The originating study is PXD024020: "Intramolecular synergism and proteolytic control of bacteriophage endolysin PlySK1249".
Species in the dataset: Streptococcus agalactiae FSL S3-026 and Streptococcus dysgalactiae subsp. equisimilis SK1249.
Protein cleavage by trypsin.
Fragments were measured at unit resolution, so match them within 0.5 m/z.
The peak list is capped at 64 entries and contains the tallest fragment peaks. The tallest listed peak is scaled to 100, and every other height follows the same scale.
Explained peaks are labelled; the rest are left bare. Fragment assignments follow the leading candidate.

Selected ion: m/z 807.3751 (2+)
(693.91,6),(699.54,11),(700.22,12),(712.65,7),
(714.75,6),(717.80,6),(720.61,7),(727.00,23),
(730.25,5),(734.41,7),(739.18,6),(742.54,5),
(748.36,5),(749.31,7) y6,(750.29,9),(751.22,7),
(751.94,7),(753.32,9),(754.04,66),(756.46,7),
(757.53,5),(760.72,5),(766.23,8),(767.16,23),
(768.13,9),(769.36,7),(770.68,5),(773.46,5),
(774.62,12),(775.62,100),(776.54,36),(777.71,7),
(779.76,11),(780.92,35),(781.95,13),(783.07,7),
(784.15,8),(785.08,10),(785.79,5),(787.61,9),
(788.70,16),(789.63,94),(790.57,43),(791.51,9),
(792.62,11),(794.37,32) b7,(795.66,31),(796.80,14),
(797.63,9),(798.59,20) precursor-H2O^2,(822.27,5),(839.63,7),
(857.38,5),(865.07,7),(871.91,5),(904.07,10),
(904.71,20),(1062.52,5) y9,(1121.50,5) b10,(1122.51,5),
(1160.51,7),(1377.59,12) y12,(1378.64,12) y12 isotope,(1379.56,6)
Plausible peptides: {"HVNSNNQAQQM[Oxidation]AQK": "65%", "something unlisted": "35%"}